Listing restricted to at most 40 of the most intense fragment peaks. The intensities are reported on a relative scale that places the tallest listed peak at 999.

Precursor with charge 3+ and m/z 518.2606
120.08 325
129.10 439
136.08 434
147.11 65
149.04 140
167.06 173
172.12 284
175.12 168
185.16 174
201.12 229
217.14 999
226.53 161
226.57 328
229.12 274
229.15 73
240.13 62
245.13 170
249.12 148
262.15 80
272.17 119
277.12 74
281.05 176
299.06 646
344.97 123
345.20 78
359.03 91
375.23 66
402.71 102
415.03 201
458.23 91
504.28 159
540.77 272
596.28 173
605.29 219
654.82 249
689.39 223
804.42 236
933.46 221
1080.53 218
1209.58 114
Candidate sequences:
1) MIVEFEDGKEISR (very high)
PTMs: none
Calculated mass: 1551.7603 Da
Mass error: -0.2 ppm
Matched intensity: 57%
Source protein: Dinitrogenase iron-molybdenum cofactor biosynthesis domain-containing protein (Ferpe_1872, H9UEH8)
Protein's organism: Fervidobacterium pennivorans
Neutral mass: 1551.760 Da
Termini: one end was not made by the enzyme
Residues whose order the peaks leave open: M1-I2, G8-K9
Labelled peaks:
120.08 325 immonium F
129.10 439 ?
136.08 434 ?
147.11 65 ?
149.04 140 ?
167.06 173 ?
172.12 284 ?
175.12 168 y1
185.16 174 ?
201.12 229 int(IS)
217.14 999 a2
226.53 161 ?
226.57 328 ?
229.12 274 int(VE)
229.15 73 ?
240.13 62 ?
245.13 170 b2
249.12 148 int(EF-CO)
262.15 80 y2
272.17 119 ?
277.12 74 int(EF)
281.05 176 ?
299.06 646 ?
344.97 123 ?
345.20 78 y6++
359.03 91 ?
375.23 66 y3
402.71 102 y7++
415.03 201 ?
458.23 91 y8-H2O++
504.28 159 y4
540.77 272 y9++
596.28 173 y10-H2O++
605.29 219 y10++
654.82 249 y11++
689.39 223 y6
804.42 236 y7
933.46 221 y8
1080.53 218 y9
1209.58 114 y10

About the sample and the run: The sample originates from Fervidobacterium pennivorans DSM 9078. enzyme=trypsin. Mass spectrometer: Orbitrap Exploris 480.